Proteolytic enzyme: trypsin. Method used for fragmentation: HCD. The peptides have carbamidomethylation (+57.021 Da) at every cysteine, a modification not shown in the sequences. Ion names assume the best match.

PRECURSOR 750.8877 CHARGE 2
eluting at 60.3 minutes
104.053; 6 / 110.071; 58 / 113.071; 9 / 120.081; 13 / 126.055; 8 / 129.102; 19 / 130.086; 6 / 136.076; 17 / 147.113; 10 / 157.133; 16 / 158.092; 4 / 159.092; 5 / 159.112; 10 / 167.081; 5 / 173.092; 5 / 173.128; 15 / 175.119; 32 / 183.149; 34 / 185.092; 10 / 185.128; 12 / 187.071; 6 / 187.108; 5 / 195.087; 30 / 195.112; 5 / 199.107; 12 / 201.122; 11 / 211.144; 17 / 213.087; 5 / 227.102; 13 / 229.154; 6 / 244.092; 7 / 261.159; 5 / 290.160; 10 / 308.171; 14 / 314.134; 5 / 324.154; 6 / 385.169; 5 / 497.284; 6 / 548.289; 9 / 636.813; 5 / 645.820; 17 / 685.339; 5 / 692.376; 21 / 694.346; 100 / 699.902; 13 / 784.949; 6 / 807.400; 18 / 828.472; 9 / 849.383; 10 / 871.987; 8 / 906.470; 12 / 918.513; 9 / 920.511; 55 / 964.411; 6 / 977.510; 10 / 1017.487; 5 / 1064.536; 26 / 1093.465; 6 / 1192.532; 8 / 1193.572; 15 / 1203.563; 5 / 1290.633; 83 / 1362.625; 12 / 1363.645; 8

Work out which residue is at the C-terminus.
Arginine (R)

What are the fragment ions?
| m/z | ion |
|---|---|
| 175.119 | y1 +R |
| 692.376 | y6 |
| 807.400 | y7 +D |
| 906.470 | y8 +V |
| 977.510 | y9 +A |
| 1064.536 | y10 +S |
| 1193.572 | y11 +E |
| 1290.633 | y12 +P |
| 645.820 | y12^2+ |
| 694.346 | y13^2+ +P |
| 211.144 | b2 +IP |
| 158.092 | y1-NH3 |
| 636.813 | y12-H2O^2+ |
| 685.339 | y13-H2O^2+ |
| 183.149 | a2 |
| 173.092 | int TA |
| 195.112 | int PP |
| 199.107 | int PE-CO |
| 227.102 | int PE |
| 314.134 | int PES |
| 324.154 | int PPE |
| 385.169 | int PESA |
| 104.053 | immonium M |

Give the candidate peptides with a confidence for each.
1. IPPESAVDTMLTAR [0.99]

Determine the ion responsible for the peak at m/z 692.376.
The identity of the m/z 692.376 peak is y6: the last 6 residues (TMLTAR), charge 1+.

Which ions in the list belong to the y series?
y1, y6, y7, y8, y9, y10, y11, y12 and y13.